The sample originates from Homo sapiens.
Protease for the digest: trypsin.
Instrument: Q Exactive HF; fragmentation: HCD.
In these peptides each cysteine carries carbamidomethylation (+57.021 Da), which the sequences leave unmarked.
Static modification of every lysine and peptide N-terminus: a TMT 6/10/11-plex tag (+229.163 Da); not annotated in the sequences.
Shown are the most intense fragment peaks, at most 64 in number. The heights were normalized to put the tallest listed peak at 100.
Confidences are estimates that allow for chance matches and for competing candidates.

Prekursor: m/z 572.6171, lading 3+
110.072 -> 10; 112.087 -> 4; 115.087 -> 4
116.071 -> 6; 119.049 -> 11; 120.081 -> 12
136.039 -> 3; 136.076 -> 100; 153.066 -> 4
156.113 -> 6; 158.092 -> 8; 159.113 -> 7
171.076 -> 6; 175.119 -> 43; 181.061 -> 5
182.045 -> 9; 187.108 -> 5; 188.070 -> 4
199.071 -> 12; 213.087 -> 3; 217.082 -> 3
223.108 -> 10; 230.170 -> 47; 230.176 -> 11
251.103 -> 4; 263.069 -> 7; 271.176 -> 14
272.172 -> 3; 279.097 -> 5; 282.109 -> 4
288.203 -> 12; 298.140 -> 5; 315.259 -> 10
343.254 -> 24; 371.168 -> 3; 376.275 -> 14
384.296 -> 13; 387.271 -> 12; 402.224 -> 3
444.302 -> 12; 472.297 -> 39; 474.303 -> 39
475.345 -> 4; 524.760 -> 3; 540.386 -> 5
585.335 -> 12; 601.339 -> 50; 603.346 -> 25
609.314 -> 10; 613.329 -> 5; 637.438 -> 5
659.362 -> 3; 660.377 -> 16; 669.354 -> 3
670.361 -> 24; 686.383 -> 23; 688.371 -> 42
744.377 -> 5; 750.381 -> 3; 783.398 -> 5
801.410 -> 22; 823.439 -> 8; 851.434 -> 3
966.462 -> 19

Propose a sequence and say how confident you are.
LEESYDM(+15.99)ESVLR (99%)

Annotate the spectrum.
136.08  imm(Y)
601.34  b3
230.17  whole tag
175.12  y1
688.37  b4
474.30  y4
472.30  b2
603.35  y5
343.25  b1
670.36  b4-H2O
686.38  y6-CH4SO
801.41  y7-CH4SO
966.46  b6
660.38  a4
271.18  y2-NH3
444.30  a2
585.34  y5-H2O
199.07  int(ES-H2O)
387.27  y3
288.20  y2
315.26  a1
223.11  int(SY-CO)
158.09  y1-NH3
823.44  a5
159.11  int(SV-CO)
263.07  int(DM(+15.99))
279.10  int(YD)
187.11  int(SV)
112.09  imm(R-NH3)
251.10  int(SY)
851.43  b5
217.08  int(ES)
750.38  y6